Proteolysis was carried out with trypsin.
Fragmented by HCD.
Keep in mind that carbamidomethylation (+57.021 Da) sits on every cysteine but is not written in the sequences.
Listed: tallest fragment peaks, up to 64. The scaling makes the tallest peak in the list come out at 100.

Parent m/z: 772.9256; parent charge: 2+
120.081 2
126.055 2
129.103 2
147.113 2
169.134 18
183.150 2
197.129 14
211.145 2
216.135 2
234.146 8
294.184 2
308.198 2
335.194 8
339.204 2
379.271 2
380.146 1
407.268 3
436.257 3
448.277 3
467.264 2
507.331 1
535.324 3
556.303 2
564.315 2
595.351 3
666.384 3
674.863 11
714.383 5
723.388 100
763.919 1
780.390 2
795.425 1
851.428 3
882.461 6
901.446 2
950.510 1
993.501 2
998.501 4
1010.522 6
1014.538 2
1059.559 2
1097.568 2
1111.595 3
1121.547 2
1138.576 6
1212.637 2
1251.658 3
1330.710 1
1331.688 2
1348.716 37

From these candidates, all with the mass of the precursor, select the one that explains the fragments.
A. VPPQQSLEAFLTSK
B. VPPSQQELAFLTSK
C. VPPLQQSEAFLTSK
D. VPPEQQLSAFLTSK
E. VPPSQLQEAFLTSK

C, which is VPPLQQSEAFLTSK.

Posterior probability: 0.99
Interpreted peaks: 120.081 is Imm-F | 129.103 is y1-H2O | 147.113 is y1 | 169.134 is a2 | 183.150 is internal-PL-CO | 197.129 is b2 | 211.145 is internal-PL | 216.135 is y2-H2O | 234.146 is y2 | 294.184 is b3 | 308.198 is internal-PPL | 335.194 is y3 | 339.204 is internal-PLQ | 379.271 is a4 | 407.268 is b4 | 436.257 is internal-PPLQ | 448.277 is y4 | 467.264 is internal-PLQQ | 507.331 is a5 | 535.324 is b5 | 564.315 is internal-PPLQQ | 595.351 is y5 | 666.384 is y6 | 674.863 is y12++ | 714.383 is y13-H2O++ | 723.388 is y13++ | 763.919 is prec-H2O++ | 795.425 is y7 | 882.461 is y8 | 950.510 is b9 | 993.501 is y9-NH3 | 1010.522 is y9 | 1097.568 is b10 | 1121.547 is y10-NH3 | 1138.576 is y10 | 1251.658 is y11 | 1330.710 is y12-H2O | 1331.688 is y12-NH3 | 1348.716 is y12